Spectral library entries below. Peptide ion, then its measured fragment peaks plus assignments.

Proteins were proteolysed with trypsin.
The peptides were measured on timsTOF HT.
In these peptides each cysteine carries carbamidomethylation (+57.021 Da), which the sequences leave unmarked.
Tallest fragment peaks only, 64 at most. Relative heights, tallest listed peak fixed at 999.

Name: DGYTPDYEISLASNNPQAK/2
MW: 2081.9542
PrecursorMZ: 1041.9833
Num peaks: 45
336.118 39 b3
419.158 18 b4-H2O
437.168 129 b4
443.262 145 y4
505.188 40
558.311 14
618.272 42
649.248 32 b6
671.353 13 y6
672.338 19
705.312 21 int. PDYEIS
719.320 15
758.373 133 y7
759.358 34
812.317 67 b7
813.298 17
829.407 131 y8
831.395 29
923.331 13 b8-H2O
941.347 45
941.354 28 b8
942.500 14 y9
943.486 30
1029.537 66 y10
1030.511 32
1031.500 15
1032.981 22 p-H2O++
1033.483 88 p-NH3++
1036.415 16 b9-H2O
1054.438 81 b9
1141.475 17 b10
1142.608 28 y11
1236.542 17 b11-H2O
1272.649 24
1325.592 18 b12
1628.795 29 y15-H2O
1646.812 174 y15
1647.791 271
1747.842 179 y16
1910.921 19 y17
2066.935 64
2066.966 61
2080.998 465
2082.958 999 p
2084.024 38
Reliability: confident

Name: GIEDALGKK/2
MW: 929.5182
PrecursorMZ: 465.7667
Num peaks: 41
316.117 35 int. EDA
332.226 51 y3
380.711 24 y7++
415.180 43 b4
431.228 24
437.751 24
445.316 89 y4
447.232 21
456.757 22 p-H2O++
457.255 49 p-NH3++
486.219 30 b5
502.301 20
516.342 36
516.353 126 y5
518.275 38
554.275 22
558.328 26
590.356 25
613.328 33
616.340 42
631.377 297 y6
631.387 131
632.318 26
660.352 19
665.335 89
665.352 31
703.317 35
703.371 107
717.320 29
742.390 59
742.408 280 y7-H2O
743.423 49
760.422 999 y7
764.397 31
764.411 20
802.440 14
837.489 34
873.513 41 y8
895.486 27
929.478 30
930.524 375 p
Reliability: confident

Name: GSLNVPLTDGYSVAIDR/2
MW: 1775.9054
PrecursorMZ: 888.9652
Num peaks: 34
297.159 27
340.165 38
372.188 159 b4
425.253 29
426.240 120
436.216 63
443.265 182 a5
453.247 64 b5-H2O
454.232 288 b5-NH3
455.229 55
471.257 359 b5
474.266 65 y4
496.308 29
538.249 26
645.327 30 y12-NH3++
703.371 134 y13++
760.385 25 y14++
775.429 25
782.443 41 b8
782.455 30
817.436 45
823.439 31 y7
879.441 128
880.469 34
995.478 118 y9
1096.538 32 y10
1306.626 51
1306.664 999 y12
1307.691 79
1739.902 52
1758.891 246
1774.975 294
1776.922 388 p
1777.866 76
Reliability: confident